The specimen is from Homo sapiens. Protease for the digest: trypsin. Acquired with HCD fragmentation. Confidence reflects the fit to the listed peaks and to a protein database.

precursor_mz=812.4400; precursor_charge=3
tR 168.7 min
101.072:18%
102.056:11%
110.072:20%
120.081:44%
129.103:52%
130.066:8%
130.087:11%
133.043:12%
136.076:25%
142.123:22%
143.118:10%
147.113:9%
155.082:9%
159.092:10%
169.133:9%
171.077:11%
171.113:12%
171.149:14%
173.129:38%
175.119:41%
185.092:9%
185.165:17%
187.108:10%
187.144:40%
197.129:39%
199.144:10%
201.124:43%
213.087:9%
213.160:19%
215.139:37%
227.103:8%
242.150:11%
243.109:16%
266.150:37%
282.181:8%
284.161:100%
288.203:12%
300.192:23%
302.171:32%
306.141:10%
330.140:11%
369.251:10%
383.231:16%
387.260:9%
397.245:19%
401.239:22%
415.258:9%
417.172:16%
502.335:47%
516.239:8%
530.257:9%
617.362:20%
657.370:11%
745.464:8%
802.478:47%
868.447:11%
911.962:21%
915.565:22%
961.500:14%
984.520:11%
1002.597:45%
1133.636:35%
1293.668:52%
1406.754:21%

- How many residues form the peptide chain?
  22 residues.

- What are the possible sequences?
  ITSLVVSSNQLC(cam)MSLGKDTLLR
Certainty: 99%

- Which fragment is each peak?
  284.161: b3-H2O | 1293.668: y11 | 502.335: y4 | 802.478: y7 | 1002.597: y9 | 201.124: SL internal | 175.119: y1 | 187.144: a2 | 197.129: b2-H2O | 173.129: SL-CO internal | 215.139: b2 | 1133.636: y10 | 302.171: b3 | 300.192: SLV internal | 401.239: TSLV internal | 915.565: y8 | 911.962: y16++ | 1406.754: y12 | 617.362: y5 | 397.245: b4-H2O | 213.160: LV internal | 101.072: imm. Q | 185.165: LV-CO internal | 243.109: NQ internal | 417.172: SSNQ internal | 961.500: y17++ | 171.149: VV-CO internal | 288.203: y2 | 171.113: LG internal | 133.043: imm. C(cam) | 330.140: SNQ internal | 242.150: QL internal | 868.447: y15++ | 143.118: LG-CO internal | 187.108: VS internal | 199.144: VV internal | 387.260: a4 | 415.258: b4 | 282.181: SLV-H2O internal | 745.464: y6

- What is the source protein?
  Vacuolar protein sorting-associated protein 18 homolog (VPS18, Q9P253), residues 57 to 78.

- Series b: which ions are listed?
  b2, b3 and b4.

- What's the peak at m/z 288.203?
  m/z 288.203 corresponds to y2, i.e. the last 2 residues (LR), charge 1+.